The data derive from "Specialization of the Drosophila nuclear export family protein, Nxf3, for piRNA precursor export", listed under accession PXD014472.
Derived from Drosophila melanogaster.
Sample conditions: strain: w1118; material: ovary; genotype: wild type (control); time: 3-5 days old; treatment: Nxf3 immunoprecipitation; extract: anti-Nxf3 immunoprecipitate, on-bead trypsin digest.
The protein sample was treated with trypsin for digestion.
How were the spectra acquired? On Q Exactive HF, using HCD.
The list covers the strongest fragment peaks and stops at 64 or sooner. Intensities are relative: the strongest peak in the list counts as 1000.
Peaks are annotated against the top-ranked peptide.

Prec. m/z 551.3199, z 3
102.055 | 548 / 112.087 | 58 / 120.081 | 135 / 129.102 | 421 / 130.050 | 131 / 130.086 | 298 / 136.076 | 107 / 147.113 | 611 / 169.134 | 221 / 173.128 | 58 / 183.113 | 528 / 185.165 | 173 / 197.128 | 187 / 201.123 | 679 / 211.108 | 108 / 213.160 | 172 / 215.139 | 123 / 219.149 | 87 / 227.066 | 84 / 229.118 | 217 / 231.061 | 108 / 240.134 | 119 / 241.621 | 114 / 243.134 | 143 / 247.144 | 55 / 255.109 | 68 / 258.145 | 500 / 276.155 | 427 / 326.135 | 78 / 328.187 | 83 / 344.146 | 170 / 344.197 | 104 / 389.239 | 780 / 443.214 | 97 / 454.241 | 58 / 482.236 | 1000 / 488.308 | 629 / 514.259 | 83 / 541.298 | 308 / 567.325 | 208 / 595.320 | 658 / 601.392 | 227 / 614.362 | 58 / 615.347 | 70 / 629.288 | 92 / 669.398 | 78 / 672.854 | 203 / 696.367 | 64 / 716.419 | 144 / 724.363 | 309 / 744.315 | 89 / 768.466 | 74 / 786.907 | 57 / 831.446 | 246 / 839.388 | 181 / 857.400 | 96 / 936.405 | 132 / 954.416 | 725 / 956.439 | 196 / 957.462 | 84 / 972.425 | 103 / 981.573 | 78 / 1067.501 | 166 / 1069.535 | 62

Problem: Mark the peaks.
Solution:
E immonium: 102.055
F immonium: 120.081
y1-H2O: 129.102
y1-NH3: 130.086
y1: 147.113
a2: 201.123
b2-H2O: 211.108
b2: 229.118
y2-H2O: 258.145
y2: 276.155
internal PVF: 344.197
y5: 541.298
y11++: 614.362
y6: 669.398
y7: 768.466
y9: 981.573

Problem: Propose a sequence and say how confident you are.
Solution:
1) VEPVFVNVVKPPAEK: 99%

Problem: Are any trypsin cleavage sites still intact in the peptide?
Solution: No site was missed.

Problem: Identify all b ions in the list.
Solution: b2.

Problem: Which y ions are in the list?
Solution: y1, y2, y5, y6, y7, y9 and y11.